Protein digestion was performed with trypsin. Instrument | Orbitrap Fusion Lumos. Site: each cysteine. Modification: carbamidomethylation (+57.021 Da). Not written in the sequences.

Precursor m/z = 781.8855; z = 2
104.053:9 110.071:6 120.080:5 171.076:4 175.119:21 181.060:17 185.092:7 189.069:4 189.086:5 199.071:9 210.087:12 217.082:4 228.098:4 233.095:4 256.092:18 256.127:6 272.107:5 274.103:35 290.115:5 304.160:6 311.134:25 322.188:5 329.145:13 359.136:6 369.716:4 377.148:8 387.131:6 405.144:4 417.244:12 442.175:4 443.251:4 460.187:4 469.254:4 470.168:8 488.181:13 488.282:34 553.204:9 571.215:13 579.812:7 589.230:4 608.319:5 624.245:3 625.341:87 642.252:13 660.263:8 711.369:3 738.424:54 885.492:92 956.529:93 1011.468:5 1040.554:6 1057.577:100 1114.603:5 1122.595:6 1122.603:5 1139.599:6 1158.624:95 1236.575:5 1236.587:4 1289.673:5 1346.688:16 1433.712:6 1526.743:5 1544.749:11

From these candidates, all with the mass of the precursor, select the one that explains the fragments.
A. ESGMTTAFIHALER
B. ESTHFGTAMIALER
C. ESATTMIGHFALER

A, that is, ESGMTTAFIHALER.

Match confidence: 99%
Ions assigned: 104.053 immonium M, 110.071 immonium H, 120.080 immonium F, 175.119 y1, 189.069 int GM, 189.086 a2, 199.071 b2-H2O, 217.082 b2, 233.095 int MT, 256.092 b3-H2O, 272.107 int GMT-H2O, 274.103 b3, 290.115 int GMT, 304.160 y2, 322.188 int IHA, 377.148 a4, 387.131 b4-H2O, 405.144 b4, 417.244 y3, 443.251 y7++, 469.254 int AFIH, 488.181 b5-H2O, 488.282 y4, 579.812 y10++, 589.230 b6-H2O, 608.319 y5-NH3, 625.341 y5, 660.263 b7-H2O, 738.424 y6, 885.492 y7, 956.529 y8, 1040.554 y9-NH3, 1057.577 y9, 1158.624 y10, 1289.673 y11, 1346.688 y12, 1433.712 y13